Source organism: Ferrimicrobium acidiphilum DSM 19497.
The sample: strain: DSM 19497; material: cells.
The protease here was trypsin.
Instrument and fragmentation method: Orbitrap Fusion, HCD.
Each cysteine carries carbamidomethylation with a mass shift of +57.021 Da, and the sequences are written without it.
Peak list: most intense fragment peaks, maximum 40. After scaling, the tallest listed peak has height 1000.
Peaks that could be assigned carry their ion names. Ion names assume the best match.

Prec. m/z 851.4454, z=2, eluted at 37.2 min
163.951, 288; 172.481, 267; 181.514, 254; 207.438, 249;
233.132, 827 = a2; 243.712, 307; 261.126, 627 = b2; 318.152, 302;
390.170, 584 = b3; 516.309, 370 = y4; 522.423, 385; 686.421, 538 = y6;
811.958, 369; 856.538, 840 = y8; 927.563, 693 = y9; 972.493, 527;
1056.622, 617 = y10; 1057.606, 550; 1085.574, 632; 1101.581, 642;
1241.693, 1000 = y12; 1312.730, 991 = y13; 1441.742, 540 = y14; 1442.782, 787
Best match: M(ox)IEAGQEAGIAVDLLR
Chance of being right: 99%
Error: -0.3 ppm
Intensity explained: 58%
Protein match: Peptidase family S51 (FEAC_03660, A0A0D8FXJ7)
Residues: 45-60
Order taken from the database: M1-I2, G5-Q6, G9-I10, A11-V12, D13-R16